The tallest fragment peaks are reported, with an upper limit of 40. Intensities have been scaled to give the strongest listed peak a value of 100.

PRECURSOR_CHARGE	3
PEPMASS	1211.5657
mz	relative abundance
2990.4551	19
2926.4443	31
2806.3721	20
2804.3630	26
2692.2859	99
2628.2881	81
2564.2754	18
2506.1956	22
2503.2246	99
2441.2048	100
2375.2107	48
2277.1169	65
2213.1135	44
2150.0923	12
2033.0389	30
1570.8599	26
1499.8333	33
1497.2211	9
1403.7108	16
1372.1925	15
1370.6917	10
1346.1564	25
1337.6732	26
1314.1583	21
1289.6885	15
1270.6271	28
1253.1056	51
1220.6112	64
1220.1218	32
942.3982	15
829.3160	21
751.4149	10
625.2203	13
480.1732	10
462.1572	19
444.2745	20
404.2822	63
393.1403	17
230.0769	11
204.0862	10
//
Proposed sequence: NDYSYWLSTPEPMPM(ox)SM(ox)APITGENIRPFISR (very low, 30%); else NDYSYWLSTPEPM(ox)PM(ox)SMAPITGENIRPFISR (very low, 30%); else NDYSYWLSTPEPM(ox)PMSM(ox)APITGENIRPFISR (very low, 30%)
The fragments leave the site open.
From protein: Collagen alpha-1(IV) chain (COL4A1, P02462)
Residues: 1517-1547
Species: Homo sapiens
Precursor neutral mass: 3631.675 Da
Interpreted peaks (first sequence):
* 230.0769 = b2
* 393.1403 = b3
* 462.1572 = b4-H2O
* 480.1732 = b4
* 625.2203 = b5-H2O
* 829.3160 = b6
* 942.3982 = b7
* 1289.6885 = y11
* 1314.1583 = y24-CH4SO²⁺
* 1346.1564 = y24²⁺
* 1499.8333 = y13
* 1570.8599 = y14
* 2213.1135 = y20-CH4SO
* 2277.1169 = y20
* 2503.2246 = y22
* 2804.3630 = y25
* 2926.4443 = y26-CH4SO
* 2990.4551 = y26

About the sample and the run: This one is from Homo sapiens. Conditions of this sample: material: kidney glomeruli (laser-microdissected, FFPE biopsy); clinical group: minimal change disease. Cleavage enzyme: trypsin. The instrument used was Q Exactive.